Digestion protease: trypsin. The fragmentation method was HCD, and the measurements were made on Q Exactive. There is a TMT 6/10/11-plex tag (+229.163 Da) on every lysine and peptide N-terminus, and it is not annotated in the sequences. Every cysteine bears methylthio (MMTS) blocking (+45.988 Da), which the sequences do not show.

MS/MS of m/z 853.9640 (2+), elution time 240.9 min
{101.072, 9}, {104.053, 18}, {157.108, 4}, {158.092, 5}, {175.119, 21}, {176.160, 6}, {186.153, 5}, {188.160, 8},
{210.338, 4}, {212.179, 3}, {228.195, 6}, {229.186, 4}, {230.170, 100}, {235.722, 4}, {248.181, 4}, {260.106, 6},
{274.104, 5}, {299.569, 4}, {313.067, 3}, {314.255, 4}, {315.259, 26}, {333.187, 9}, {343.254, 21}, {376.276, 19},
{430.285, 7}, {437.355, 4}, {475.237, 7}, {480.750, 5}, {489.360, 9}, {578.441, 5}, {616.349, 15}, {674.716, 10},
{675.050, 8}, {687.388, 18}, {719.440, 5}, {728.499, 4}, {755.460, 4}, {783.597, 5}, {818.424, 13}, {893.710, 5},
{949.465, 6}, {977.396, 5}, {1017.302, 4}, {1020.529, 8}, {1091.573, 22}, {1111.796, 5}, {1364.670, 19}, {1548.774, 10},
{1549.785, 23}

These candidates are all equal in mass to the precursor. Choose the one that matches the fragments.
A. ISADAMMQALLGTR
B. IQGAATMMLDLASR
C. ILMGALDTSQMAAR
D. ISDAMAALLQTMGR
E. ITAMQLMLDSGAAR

A, that is, ISADAMMQALLGTR. The number of matched b and y ions is 11 for A, 4 for B, 3 for C, 7 for D and 3 for E.

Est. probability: 99%
Assignments: 101.072 = imm Q | 104.053 = imm M | 157.108 = y1-H2O | 158.092 = y1-NH3 | 175.119 = y1 | 230.170 = cleaved tag | 274.104 = int(SAD) | 315.259 = a1 | 333.187 = y3 | 343.254 = b1 | 430.285 = b2 | 616.349 = b4 | 687.388 = b5 | 818.424 = b6 | 949.465 = b7 | 1020.529 = y9 | 1091.573 = y10 | 1364.670 = y13